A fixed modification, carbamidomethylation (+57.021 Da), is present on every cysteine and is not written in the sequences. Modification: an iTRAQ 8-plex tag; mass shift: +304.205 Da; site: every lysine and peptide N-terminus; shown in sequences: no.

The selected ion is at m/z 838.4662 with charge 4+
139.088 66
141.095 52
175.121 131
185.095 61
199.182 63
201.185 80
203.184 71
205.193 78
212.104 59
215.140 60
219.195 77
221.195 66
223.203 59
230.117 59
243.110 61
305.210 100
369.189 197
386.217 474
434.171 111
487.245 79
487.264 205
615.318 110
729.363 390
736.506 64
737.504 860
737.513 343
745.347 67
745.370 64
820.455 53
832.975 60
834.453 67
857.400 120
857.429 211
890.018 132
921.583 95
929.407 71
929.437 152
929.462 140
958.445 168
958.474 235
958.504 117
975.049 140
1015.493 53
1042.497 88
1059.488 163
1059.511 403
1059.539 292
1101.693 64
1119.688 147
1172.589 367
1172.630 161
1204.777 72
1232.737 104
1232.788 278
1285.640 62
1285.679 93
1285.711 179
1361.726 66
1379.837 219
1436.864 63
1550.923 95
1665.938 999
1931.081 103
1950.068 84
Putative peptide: KPSPTLFGNDITSVLITTQNQTPNR, probability 99%
Formula: C133[13C]14H244N40[15N]2O46; Calculated mass: 3349.8455 Da; Explained intensity: 60%; Backbone bonds with an ion: 19 of 24; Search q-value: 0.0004; Protein: P-type domain-containing protein (SI, A0ABI7WVT0); Taxon: Felis catus
Interpreted peaks: b10 at 1665.938, y3 at 386.217, y9 at 1059.511, y6 at 729.363, y10 at 1172.589, b1 at 737.513, b6 at 1232.788, y8 at 958.474, b7 at 1379.837, y7 at 857.429, y4 at 487.264, y3-NH3 at 369.189, b5 at 1119.688, b13-H2O++ at 975.049, b11++ at 890.018, y1 at 175.121, y5 at 615.318, whole tag at 305.210, b9 at 1550.923, b3 at 921.583, y11 at 1285.679, y9-NH3 at 1042.497, b13-NH3 at 1950.068, y15-H2O++ at 834.453, b5-H2O at 1101.693, b8 at 1436.864, y3-NH3++ at 185.095, int QN at 243.110, int TL at 215.140, int PN at 212.104

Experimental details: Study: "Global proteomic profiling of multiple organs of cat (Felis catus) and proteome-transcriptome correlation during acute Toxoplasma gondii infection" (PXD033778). Species sampled: Felis catus. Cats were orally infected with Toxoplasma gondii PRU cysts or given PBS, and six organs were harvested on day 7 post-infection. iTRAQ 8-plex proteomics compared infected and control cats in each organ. The sample: time: 7 days post-infection. Digestion enzyme: trypsin. Instrument for these spectra: TripleTOF 5600.